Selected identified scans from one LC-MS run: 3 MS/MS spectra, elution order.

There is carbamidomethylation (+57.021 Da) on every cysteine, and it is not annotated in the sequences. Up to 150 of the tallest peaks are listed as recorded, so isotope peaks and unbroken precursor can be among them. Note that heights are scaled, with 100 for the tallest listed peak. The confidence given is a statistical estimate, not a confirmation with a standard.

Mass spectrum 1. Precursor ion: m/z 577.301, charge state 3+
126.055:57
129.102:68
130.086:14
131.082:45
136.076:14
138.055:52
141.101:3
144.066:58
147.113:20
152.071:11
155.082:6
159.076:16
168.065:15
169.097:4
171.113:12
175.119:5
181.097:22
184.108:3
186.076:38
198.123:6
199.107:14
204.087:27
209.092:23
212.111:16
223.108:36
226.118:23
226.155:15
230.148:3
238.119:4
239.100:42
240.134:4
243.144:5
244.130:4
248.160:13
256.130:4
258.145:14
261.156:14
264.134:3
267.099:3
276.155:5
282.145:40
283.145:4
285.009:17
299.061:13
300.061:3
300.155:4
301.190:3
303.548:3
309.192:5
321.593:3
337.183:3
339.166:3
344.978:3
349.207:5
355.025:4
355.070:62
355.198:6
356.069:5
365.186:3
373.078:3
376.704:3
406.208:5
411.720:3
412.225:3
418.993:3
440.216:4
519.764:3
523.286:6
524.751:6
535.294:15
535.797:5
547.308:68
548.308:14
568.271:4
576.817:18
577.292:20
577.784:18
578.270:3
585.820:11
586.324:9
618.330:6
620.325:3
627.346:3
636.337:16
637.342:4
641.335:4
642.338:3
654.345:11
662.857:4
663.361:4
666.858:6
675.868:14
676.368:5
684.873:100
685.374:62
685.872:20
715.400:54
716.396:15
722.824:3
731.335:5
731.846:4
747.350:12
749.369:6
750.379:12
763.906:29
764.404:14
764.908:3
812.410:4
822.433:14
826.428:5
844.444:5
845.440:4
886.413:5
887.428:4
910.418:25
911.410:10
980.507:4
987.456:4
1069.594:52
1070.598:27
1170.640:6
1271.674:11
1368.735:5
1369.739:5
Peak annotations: [(147.113, "y(1) +K"), (248.160, "y(2) +T"), (349.207, "y(3) +T"), (547.308, "y(5) +PT"), (715.400, "y(7) +PA"), (844.444, "y(8) +E"), (1069.594, "y(10) +PK"), (535.294, "y(10)^2+"), (1170.640, "y(11) +T"), (585.820, "y(11)^2+"), (1271.674, "y(12) +T"), (636.337, "y(12)^2+"), (1368.735, "y(13) +P"), (684.873, "y(13)^2+"), (159.076, "b(2) +SA"), (256.130, "b(3) +P"), (812.410, "b(8)"), (980.507, "b(10) +PA"), (129.102, "y(1)-H2O"), (130.086, "y(1)-NH3"), (230.148, "y(2)-H2O"), (826.428, "y(8)-H2O"), (627.346, "y(12)-H2O^2+"), (675.868, "y(13)-H2O^2+"), (238.119, "b(3)-H2O"), (339.166, "b(4)-H2O"), (440.216, "b(5)-H2O"), (131.082, "a(2)"), (138.055, "HexNAc fragment"), (144.066, "HexNAc fragment"), (168.065, "HexNAc-2H2O"), (186.076, "HexNAc-H2O"), (204.087, "HexNAc"), (763.906, "Y0^2+"), (141.101, "internal AP-CO"), (169.097, "internal AP"), (171.113, "internal PT-CO"), (181.097, "internal PT-H2O"), (199.107, "internal PT"), (226.155, "internal PK"), (240.134, "internal KE-H2O"), (258.145, "internal KE"), (282.145, "internal PTT-H2O"), (300.155, "internal PTT"), (355.198, "internal PKE"), (523.286, "internal PKEPA"), (654.345, "internal PTTPKE"), (283.145, "internal PTT-H2O 13C"), (535.797, "y(10)^2+ 13C"), (548.308, "y(5) 13C"), (586.324, "y(11)^2+ 13C"), (676.368, "y(13)-H2O^2+ 13C"), (685.374, "y(13)^2+ 13C"), (685.872, "y(13)^2+ 13C2"), (764.404, "Y0^2+ 13C"), (764.908, "Y0^2+ 13C2"), (845.440, "y(8) 13C"), (1070.598, "y(10) 13C"), (1369.739, "y(13) 13C")]
Potential peptides:
1) SAPTTPKEPAPTTTK with O-linked sugar of composition HexNAc1 (+203.079 Da); the site is not settled [0.90]

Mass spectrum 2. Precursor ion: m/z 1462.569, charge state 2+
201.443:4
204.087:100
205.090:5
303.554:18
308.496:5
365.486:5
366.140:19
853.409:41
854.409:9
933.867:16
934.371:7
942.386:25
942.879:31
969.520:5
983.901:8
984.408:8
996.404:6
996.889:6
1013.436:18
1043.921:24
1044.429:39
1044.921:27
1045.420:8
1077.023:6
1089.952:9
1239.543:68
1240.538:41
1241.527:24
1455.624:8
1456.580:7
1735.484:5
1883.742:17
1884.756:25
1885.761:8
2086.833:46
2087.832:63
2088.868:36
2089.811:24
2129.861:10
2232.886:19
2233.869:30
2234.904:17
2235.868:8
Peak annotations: [(853.409, "y(7)"), (1013.436, "y(8) +C"), (1239.543, "y(10) +PE"), (1455.624, "y(12) +SE"), (996.404, "y(8)-NH3"), (204.087, "HexNAc"), (366.140, "HexHexNAc"), (942.386, "Y0^2+"), (1043.921, "Y1^2+"), (1883.742, "Y0"), (2086.833, "Y1"), (2232.886, "Y1+Fuc"), (205.090, "HexNAc 13C"), (854.409, "y(7) 13C"), (1044.429, "Y1^2+ 13C"), (1240.538, "y(10) 13C"), (1884.756, "Y0 13C"), (1885.761, "Y0 13C2"), (2087.832, "Y1 13C")]
Potential peptides:
1) GPN(HexNAc2Hex3Fuc1)CSEPECPGNCHLR isolated at M+2 [0.90]
Chemical formula: C113H180N28O56S3; Calculated monoisotopic mass: 2921.1260 Da; Intensity explained: 64%; Stretches of unproven order: G1-C4, S5-E6, P7-E8, P10-R16

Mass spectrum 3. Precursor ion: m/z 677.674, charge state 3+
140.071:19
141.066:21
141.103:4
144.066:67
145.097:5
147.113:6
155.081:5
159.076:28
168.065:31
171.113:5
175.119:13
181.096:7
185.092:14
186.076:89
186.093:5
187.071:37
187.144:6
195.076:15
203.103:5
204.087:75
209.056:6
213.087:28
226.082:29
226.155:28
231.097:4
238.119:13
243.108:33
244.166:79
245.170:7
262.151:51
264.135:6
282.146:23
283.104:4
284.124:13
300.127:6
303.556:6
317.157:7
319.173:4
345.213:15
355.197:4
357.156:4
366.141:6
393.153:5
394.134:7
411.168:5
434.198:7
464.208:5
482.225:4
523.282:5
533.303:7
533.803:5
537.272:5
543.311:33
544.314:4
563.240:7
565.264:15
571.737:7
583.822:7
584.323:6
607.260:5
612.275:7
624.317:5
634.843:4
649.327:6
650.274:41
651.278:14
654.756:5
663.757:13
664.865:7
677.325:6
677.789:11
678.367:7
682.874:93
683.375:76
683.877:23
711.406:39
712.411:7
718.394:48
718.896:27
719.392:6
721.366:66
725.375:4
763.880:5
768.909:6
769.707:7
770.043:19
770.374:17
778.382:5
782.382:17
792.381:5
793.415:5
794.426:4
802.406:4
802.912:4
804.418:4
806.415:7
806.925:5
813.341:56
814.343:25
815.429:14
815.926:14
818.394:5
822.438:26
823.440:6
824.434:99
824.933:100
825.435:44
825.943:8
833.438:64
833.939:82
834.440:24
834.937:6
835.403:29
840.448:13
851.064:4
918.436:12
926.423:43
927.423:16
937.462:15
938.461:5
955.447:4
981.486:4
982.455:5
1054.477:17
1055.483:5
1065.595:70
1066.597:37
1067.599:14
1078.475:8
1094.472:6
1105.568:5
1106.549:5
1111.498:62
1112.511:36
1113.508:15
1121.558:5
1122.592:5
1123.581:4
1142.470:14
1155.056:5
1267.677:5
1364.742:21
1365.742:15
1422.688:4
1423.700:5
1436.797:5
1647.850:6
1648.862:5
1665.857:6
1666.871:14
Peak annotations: [(147.113, "y(1) +K"), (244.166, "y(2) +P"), (345.213, "y(3) +T"), (543.311, "y(5) +PT"), (711.406, "y(7) +PA"), (840.448, "y(8) +E"), (1065.595, "y(10) +PK"), (533.303, "y(10)^2+"), (583.822, "y(11)^2+ +T"), (1267.677, "y(12) +T"), (1364.742, "y(13) +P"), (682.874, "y(13)^2+"), (718.394, "y(14)^2+ +A"), (768.909, "y(15)^2+ +T"), (231.097, "b(2) +ET"), (226.155, "y(2)-H2O"), (822.438, "y(8)-H2O"), (213.087, "b(2)-H2O"), (284.124, "b(3)-H2O"), (937.462, "b(9)-H2O"), (1106.549, "b(11)-NH3"), (203.103, "a(2)"), (144.066, "HexNAc fragment"), (168.065, "HexNAc-2H2O"), (186.076, "HexNAc-H2O"), (204.087, "HexNAc"), (366.141, "HexHexNAc"), (833.438, "Y0^2+"), (1665.857, "Y0"), (355.197, "internal PKE"), (245.170, "y(2) 13C"), (533.803, "y(10)^2+ 13C"), (544.314, "y(5) 13C"), (584.323, "y(11)^2+ 13C"), (683.375, "y(13)^2+ 13C"), (683.877, "y(13)^2+ 13C2"), (712.411, "y(7) 13C"), (718.896, "y(14)^2+ 13C"), (719.392, "y(14)^2+ 13C2"), (823.440, "y(8)-H2O 13C"), (833.939, "Y0^2+ 13C"), (834.440, "Y0^2+ 13C2"), (834.937, "Y0^2+ 13C3"), (938.461, "b(9)-H2O 13C"), (1066.597, "y(10) 13C"), (1067.599, "y(10) 13C2"), (1365.742, "y(13) 13C")]
Potential peptides:
1) ETAPTTPKEPAPTTPK with O-linked sugar of composition HexNAc1Hex1 (+365.132 Da) (unlocalised) [0.90]

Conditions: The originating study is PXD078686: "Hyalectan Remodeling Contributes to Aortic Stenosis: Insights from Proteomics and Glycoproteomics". Sample: Homo sapiens. Human aortic valve leaflets from heart transplant donors (controls) and from patients with calcific aortic valve disease, the latter split into noncalcified and calcified regions, were profiled by extracellular matrix proteomics to study hyalectan remodelling. This dataset holds the guanidine hydrochloride (core matrisome) extracts. Recorded for this sample: material: aortic valve leaflet; extract: 4 M guanidine hydrochloride extract (core matrisome), deglycosylated. Proteolytic enzyme: trypsin. Fragmentation by HCD; spectra measured on Q Exactive HF.